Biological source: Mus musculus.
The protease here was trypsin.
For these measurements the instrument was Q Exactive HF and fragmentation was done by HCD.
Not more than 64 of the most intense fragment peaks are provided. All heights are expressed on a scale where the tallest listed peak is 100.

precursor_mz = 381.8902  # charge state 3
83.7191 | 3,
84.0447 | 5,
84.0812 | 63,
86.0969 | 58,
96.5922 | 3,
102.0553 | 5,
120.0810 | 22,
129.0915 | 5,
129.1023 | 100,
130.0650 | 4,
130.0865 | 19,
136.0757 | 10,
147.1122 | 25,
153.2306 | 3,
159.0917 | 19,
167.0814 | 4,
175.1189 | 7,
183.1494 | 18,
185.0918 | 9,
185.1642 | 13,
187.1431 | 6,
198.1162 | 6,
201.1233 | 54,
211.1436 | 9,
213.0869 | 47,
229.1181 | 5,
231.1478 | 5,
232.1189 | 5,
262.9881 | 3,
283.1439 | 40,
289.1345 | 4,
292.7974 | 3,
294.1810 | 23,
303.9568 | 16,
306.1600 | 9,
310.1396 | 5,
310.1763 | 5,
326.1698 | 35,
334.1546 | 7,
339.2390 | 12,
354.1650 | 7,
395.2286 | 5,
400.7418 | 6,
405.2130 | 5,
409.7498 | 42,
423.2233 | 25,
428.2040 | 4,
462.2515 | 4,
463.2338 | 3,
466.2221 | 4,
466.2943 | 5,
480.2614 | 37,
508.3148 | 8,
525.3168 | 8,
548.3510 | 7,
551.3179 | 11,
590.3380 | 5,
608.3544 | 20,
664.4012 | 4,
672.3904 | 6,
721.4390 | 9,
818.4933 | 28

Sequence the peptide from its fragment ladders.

Precursor m/z = 381.8902, charge = 3+, neutral mass = 1142.649 Da.

y ions, from the C-terminus, starting at water plus a proton (19.018):
y1 147.1122: +128.0944 = K
y2 294.1810: +147.0688 = F
y3 480.2614: +186.0804 = W
y4 608.3544: +128.0930 = K
y5 721.4390: +113.0846 = L/I
y6 818.4933: +97.0543 = P
Subtracting the last y ion from MH+: 325.16 = residues not identified by this step

Stepping through the b ions from the N-terminus, beginning from a proton (1.007):
b2 213.0869: +212.0796 = a gap, perhaps D + P
b3 326.1698: +113.0829 = L/I
b4 423.2233: +97.0535 = P
b6 664.4012: +241.1779 = a gap, perhaps K + L/I
What is left from the last b ion to MH+ less water: 461.24 = residues not identified by this step

The steps fix <gap 212.0796>LPLKWFK, where a mass stands for residues that they leave open. L stands for leucine or isoleucine, which have the same mass.

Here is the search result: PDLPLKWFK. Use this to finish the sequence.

Gap 212.0796 -> PD (212.080)
Total: 1142.649 Da calculated, 1142.649 Da from the precursor.

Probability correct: 99%
Fragment matches: 84.0812 immonium K-17; 86.0969 immonium L/I; 120.0810 immonium F; 129.1023 y1-18; 130.0865 y1-17; 147.1122 y1; 159.0917 immonium W; 183.1494 int. LP-28; 185.0918 a2; 201.1233 int. DL-28; 211.1436 int. LP; 213.0869 b2; 229.1181 int. DL; 232.1189 y3-17^2; 294.1810 y2; 306.1600 int. WF-28; 326.1698 b3; 334.1546 int. WF; 339.2390 int. PLK; 395.2286 a4; 405.2130 b4-18; 409.7498 y6^2; 423.2233 b4; 462.2515 y3-18; 463.2338 y3-17; 466.2943 y7^2; 480.2614 y3; 525.3168 int. PLKW; 608.3544 y4; 664.4012 b6; 672.3904 int. PLKWF; 721.4390 y5; 818.4933 y6